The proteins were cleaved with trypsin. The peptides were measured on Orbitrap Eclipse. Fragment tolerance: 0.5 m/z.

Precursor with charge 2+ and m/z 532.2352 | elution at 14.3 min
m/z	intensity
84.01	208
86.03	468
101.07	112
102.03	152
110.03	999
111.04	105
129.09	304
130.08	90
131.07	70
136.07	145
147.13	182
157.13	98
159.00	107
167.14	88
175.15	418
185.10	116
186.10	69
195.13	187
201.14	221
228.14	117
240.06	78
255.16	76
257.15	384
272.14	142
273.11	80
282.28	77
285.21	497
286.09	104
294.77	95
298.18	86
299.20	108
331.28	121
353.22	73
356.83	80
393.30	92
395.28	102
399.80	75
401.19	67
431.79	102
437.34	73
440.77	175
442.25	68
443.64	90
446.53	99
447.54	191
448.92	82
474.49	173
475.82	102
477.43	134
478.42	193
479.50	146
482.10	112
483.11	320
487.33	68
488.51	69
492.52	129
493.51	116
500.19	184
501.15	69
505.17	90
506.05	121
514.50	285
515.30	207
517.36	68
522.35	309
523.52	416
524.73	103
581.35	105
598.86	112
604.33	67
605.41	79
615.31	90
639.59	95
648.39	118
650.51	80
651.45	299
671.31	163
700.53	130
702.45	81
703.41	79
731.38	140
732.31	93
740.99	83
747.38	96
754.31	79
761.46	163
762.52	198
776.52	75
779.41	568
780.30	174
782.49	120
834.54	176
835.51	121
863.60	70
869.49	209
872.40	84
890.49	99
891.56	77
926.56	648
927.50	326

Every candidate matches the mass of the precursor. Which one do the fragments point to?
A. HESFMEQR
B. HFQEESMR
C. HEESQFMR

B, peptide HFQEESMR. Ion types: b and y; matched: 6 for A, 8 for B and 4 for C.

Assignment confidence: 0.99
Explained peaks: y1 = 175.15 | y3 = 393.30 | y4 = 522.35 | y5 = 651.45 | y6 = 779.41 | y7 = 926.56 | b2 = 285.21 | b5 = 671.31 | b3-H2O = 395.28 | b7-NH3 = 872.40 | a2 = 257.15 | precursor-H2O 2+ = 523.52 | y6 isotope = 780.30 | y7 isotope = 927.50